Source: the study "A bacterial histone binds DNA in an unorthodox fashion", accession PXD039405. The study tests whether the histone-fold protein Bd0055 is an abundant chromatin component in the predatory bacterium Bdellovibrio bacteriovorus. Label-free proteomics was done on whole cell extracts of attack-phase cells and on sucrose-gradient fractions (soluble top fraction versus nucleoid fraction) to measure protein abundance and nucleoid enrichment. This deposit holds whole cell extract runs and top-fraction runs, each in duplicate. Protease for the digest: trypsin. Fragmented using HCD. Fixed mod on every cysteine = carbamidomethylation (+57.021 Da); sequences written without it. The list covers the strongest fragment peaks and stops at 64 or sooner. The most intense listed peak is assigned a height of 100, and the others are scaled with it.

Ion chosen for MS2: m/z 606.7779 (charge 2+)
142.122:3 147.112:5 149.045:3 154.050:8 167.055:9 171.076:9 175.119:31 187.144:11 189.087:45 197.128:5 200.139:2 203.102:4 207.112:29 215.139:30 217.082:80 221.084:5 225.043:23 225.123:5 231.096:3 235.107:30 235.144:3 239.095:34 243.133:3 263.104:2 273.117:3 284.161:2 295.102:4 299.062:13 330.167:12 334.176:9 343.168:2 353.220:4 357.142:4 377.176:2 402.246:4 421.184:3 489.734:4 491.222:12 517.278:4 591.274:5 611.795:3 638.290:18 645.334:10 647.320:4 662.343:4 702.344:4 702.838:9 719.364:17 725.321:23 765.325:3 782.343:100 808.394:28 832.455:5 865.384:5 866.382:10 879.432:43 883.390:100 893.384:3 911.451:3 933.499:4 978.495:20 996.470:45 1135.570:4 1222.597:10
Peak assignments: [(175.12, "y1"), (377.18, "y3"), (491.22, "y4"), (638.29, "y5"), (725.32, "y6"), (782.34, "y7"), (883.39, "y8"), (996.47, "y9"), (217.08, "b2"), (330.17, "b3"), (273.12, "y2-NH3"), (865.38, "y8-H2O"), (489.73, "y9-H2O(2+)"), (189.09, "a2"), (187.14, "int LT-CO"), (197.13, "int LT-H2O"), (207.11, "int SF-CO"), (215.14, "int LT"), (225.12, "int EL-H2O"), (235.11, "int SF"), (243.13, "int EL")]
Sequence: SELTGSFNSDR (99%)
Mods: none; Elemental formula: C49H77N15O21; Theoretical neutral mass: 1211.5418 Da; Precursor error: -0.5 ppm; Bonds covered: 8 of 10; Neutral mass: 1211.541 Da